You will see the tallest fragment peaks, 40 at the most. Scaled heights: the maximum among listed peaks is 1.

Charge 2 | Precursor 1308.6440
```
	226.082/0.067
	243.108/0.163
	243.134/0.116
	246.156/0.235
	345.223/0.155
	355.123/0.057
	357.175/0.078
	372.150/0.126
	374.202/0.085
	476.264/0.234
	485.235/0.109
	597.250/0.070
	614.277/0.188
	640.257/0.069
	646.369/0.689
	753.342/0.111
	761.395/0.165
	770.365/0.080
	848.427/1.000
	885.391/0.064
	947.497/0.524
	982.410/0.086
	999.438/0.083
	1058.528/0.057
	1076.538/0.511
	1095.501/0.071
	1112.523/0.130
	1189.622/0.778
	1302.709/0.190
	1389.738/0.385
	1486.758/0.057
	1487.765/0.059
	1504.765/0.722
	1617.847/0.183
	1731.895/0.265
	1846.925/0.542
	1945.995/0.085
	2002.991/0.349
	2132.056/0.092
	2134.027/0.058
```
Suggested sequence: IENQEGVDNIDSILEVSDGLMVAR
Certainty: near certain, 99%
Chemical formula: C109H182N30O42S | Explained intensity: 96% | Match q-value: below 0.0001 | Taxon: Bacillus atrophaeus
Assignments:
```
	226.082/0.067 <?>
	243.108/0.163 <int. NQ>
	243.134/0.116 <b2>
	246.156/0.235 <y2>
	345.223/0.155 <y3>
	355.123/0.057 <?>
	357.175/0.078 <b3>
	372.150/0.126 <int. ENQ>
	374.202/0.085 <?>
	476.264/0.234 <y4>
	485.235/0.109 <b4>
	597.250/0.070 <b5-NH3>
	614.277/0.188 <b5>
	640.257/0.069 <?>
	646.369/0.689 <y6>
	753.342/0.111 <b7-NH3>
	761.395/0.165 <y7>
	770.365/0.080 <b7>
	848.427/1.000 <y8>
	885.391/0.064 <b8>
	947.497/0.524 <y9>
	982.410/0.086 <b9-NH3>
	999.438/0.083 <b9>
	1058.528/0.057 <y10-H2O>
	1076.538/0.511 <y10>
	1095.501/0.071 <b10-NH3>
	1112.523/0.130 <b10>
	1189.622/0.778 <y11>
	1302.709/0.190 <y12>
	1389.738/0.385 <y13>
	1486.758/0.057 <y14-H2O>
	1487.765/0.059 <y14-H2O isotope>
	1504.765/0.722 <y14>
	1617.847/0.183 <y15>
	1731.895/0.265 <y16>
	1846.925/0.542 <y17>
	1945.995/0.085 <y18>
	2002.991/0.349 <y19>
	2132.056/0.092 <y20>
	2134.027/0.058 <?>
```

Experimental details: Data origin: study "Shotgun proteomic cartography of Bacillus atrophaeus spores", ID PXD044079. Taxon: Bacillus atrophaeus ATCC 9372. Conditions of this sample: strain: ATCC 9372; material: spores; extract: SDS-PAGE single band, trypsin digest. Proteins were cut into peptides with trypsin. Acquisition was done on Q Exactive HF.